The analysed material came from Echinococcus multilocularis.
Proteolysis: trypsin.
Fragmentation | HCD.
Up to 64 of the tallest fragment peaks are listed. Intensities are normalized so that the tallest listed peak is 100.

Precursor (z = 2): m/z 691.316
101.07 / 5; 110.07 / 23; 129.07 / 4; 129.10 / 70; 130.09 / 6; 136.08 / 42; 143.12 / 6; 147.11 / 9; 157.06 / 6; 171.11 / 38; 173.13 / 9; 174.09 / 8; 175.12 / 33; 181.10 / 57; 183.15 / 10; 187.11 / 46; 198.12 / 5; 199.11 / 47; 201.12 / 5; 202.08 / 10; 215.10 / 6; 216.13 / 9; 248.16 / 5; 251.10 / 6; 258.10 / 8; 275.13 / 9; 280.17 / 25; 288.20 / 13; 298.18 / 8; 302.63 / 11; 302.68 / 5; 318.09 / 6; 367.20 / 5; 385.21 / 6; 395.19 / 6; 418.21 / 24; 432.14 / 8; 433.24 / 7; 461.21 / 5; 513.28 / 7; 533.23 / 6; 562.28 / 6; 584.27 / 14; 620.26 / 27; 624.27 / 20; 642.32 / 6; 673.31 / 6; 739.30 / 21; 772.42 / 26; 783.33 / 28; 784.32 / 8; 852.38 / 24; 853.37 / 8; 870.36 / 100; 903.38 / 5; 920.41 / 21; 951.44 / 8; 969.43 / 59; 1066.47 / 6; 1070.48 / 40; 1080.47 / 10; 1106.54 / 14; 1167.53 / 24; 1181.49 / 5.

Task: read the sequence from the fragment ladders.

The precursor m/z of 691.316 at charge 2+ translates to a neutral mass of 1380.617 Da.

For the y series, read from the C-terminus and start from water plus a proton (19.018):
y1 175.12: +156.10 = R
y3 418.21: +243.09 = a gap that may be D + Q, or E + N, or G + W (this step gives no order)
y4 533.23: +115.02 = D
y5 620.26: +87.03 = S
y6 783.33: +163.07 = Y
y7 870.36: +87.03 = S
y8 969.43: +99.07 = V
y9 1070.48: +101.05 = T
y10 1167.53: +97.05 = P
Intact peptide (MH+) less the final y ion: 214.09 = a gap that may be D + V (this step gives no order)

Reading, N- to C-terminus: [214.09 Da]PTVSYSD[243.09 Da]R (unresolved stretches are given as masses).

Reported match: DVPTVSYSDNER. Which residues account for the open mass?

214.09 = DV (calculated 214.095)
243.09 = NE (calculated 243.086)
Whole peptide: calculated 1380.616 Da, measured 1380.617.

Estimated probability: 99%
Peak annotations:
imm. Y 136.08
int. PT-CO 171.11
int. TV-CO 173.13
y1 175.12
int. PT-H2O 181.10
a2 187.11
int. PT 199.11
int. TV 201.12
b2 215.10
int. SY 251.10
int. VPT-H2O 280.17
int. VPT 298.18
int. PTVS 385.21
b4-H2O 395.19
y3 418.21
y4 533.23
y10(2+) 584.27
y5 620.26
y6 783.33
y7 870.36
y8 969.43
y9 1070.48
y10 1167.53
Looks chimeric with: NSDDVIDYNGDR, 2+, precursor 691.80. Ions: b2 202.08, b4 432.14, y4 461.21, y5 624.27, y6 739.30, y7 852.38, y9 1066.47